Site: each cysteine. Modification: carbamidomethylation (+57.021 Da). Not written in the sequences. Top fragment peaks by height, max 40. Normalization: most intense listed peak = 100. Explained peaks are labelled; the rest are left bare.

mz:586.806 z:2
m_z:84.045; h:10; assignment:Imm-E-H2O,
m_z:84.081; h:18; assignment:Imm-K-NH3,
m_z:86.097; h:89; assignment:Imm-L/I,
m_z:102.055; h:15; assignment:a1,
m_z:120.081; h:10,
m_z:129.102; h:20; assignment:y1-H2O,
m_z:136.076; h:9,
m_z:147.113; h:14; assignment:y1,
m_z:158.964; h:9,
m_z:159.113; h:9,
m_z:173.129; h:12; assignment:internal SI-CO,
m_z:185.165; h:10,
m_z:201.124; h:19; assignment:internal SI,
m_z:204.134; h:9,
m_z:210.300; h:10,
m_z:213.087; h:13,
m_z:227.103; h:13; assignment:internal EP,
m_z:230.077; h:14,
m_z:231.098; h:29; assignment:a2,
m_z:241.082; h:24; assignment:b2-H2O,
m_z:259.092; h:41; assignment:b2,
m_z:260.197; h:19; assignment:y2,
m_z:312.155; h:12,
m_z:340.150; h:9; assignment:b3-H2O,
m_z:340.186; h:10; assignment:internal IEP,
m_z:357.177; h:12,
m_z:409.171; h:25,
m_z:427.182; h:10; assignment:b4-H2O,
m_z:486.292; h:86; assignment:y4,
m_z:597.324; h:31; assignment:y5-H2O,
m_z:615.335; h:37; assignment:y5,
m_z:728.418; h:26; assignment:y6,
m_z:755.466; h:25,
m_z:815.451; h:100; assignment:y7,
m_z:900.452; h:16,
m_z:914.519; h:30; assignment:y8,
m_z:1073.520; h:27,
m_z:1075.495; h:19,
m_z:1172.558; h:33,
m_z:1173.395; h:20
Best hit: EEVSIEPELK
Confidence: very strong, 99%
PTMs: none
Matched intensity: 70%
Bond coverage: 7 of 9
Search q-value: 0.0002
Source protein: SRPBCC family protein (NCAV_1081, A0A2K5ARI7)
Organism: Candidatus Nitrosocaldus
Measured neutral mass: 1171.597 Da
Residues the ladder does not order: P7-E8

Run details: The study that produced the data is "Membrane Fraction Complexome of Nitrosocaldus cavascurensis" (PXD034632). Sample source (organism): Candidatus Nitrosocaldus cavascurensis. Experimental condition: material: cell membrane fraction; medium: freshwater medium with 1 mM ammonium chloride and 1 mM pyruvate; setting: bioreactor batch culture at 68 °C, pH 7.0; extract: n-dodecyl-beta-D-maltoside solubilized membrane proteins, blue-native PAGE gel bands. The protein sample was treated with trypsin for digestion. Mass spectrometer used: Q Exactive HF. Note that fragments of known charge are reported as if singly charged.